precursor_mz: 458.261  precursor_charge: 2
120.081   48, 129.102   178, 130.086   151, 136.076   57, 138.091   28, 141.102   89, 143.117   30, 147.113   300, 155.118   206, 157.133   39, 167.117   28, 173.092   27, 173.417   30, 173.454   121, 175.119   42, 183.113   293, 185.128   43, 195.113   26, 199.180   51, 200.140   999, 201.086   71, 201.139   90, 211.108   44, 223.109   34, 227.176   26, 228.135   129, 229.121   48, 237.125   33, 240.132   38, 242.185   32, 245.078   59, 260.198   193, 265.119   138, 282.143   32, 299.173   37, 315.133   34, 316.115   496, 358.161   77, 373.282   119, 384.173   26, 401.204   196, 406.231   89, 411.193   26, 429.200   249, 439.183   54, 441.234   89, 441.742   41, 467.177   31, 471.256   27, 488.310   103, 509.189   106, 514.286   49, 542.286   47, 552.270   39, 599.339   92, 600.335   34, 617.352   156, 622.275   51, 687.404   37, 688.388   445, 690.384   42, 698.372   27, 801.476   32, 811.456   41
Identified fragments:
y1-H2O 129.102
y1-NH3 130.086
y1 147.113
int. LA-CO 157.133
int. AQ(deam)-CO 173.092
int. LA 185.128
int. LI-CO 199.180
a2 200.140
int. AQ(deam) 201.086
b2-NH3 211.108
int. LI 227.176
b2 228.135
int. DL 229.121
y2-H2O 242.185
int. Q(deam)D 245.078
y2 260.198
b3-NH3 282.143
b3 299.173
int. AQ(deam)D 316.115
int. Q(deam)DL 358.161
y3 373.282
b4-NH3 411.193
int. LAQ(deam)D 429.200
y4 488.310
y5-H2O 599.339
y5 617.352
y6 688.388
y7 801.476
Top hit: NLAQ(deam)DLIK
Estimated confidence: secure, 99%
Theoretical neutral mass: 914.5073 Da
Matched intensity: 64%
Bonds covered: 7 of 7
Protein match: Electron transfer flavoprotein FAD-binding domain protein (etfA, D5RDU7)
Species: Fusobacterium nucleatum
Stretches of unproven order: none

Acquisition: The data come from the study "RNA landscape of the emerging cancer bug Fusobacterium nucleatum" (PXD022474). Sampled organism(s): Fusobacterium nucleatum subsp. nucleatum ATCC 23726. For digestion, trypsin was used. Run on Orbitrap Fusion, fragmented with HCD.